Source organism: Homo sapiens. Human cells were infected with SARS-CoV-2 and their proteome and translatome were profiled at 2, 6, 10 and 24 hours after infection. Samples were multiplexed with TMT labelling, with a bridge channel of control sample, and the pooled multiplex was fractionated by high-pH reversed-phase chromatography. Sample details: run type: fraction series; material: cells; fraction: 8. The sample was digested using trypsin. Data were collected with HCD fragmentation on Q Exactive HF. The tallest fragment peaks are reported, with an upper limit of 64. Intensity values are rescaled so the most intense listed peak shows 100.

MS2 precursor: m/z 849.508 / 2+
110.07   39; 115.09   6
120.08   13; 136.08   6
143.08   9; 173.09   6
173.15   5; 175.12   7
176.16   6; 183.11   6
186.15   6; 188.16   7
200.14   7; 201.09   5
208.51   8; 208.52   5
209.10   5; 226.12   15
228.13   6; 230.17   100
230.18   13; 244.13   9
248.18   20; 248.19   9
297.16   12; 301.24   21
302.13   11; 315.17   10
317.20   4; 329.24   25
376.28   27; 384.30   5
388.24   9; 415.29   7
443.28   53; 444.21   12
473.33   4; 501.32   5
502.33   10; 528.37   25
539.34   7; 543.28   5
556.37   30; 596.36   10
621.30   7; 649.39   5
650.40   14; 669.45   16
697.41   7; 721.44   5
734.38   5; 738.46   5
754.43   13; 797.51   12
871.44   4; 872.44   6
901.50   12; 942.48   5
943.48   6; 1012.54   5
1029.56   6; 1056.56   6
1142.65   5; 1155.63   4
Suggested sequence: [TMT6plex]-VNIIQFGTGYK[TMT6plex] (prob. 0.99)
Calculated mass: 1696.9918 Da
Share of listed intensity explained: 53%
Protein match: Protein mono-ADP-ribosyltransferase PARP4 (PARP4, Q9UKK3)
Residues: 912-922
Protein's organism: Homo sapiens
Measured neutral mass: 1697.001 Da
Order not shown by the fragments: none
Explained peaks: immonium F at 120.08, immonium Y at 136.08, tag ion at 230.17, a1 at 301.24, b1 at 329.24, y1 at 376.28, a2 at 415.29, b2 at 443.28, a3 at 528.37, y2 at 539.34, b3 at 556.37, y3 at 596.36, b4 at 669.45, y4 at 697.41, y5 at 754.43, b5 at 797.51, y6 at 901.50, y7-NH3 at 1012.54, y7 at 1029.56, y8 at 1142.65